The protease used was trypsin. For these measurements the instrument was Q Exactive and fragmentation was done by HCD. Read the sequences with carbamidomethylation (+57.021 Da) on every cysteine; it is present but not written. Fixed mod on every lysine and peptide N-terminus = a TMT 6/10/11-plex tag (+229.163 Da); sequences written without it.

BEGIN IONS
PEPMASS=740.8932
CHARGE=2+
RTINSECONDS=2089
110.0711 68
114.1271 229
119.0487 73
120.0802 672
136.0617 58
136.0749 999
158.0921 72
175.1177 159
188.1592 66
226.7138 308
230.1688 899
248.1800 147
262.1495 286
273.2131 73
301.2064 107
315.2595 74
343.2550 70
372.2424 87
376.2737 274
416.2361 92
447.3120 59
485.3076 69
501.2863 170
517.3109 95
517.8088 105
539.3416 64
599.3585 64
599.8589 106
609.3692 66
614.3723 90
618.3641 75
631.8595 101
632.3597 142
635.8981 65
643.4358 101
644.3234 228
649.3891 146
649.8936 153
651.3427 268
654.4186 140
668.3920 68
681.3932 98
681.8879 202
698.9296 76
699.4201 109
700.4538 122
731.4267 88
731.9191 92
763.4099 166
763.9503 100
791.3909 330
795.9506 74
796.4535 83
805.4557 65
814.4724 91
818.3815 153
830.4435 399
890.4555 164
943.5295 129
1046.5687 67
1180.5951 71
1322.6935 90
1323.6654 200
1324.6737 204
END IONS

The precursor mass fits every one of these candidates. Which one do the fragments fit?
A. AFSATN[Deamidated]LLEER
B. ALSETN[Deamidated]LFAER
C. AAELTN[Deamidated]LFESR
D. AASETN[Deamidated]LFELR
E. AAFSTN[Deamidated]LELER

Answer: C
Matched b and y ions: 3 for A, 4 for B, 10 for C, 4 for D and 4 for E.

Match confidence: 99%
Marked peaks: y1 175.12, y2 262.15, y5 651.34, y10 1180.60, b1 301.21, b2 372.24, b3 501.29, b4 614.37, b6 830.44, b7 943.53, y1-NH3 158.09, a1 273.21, F immonium 120.08, intact tag 230.17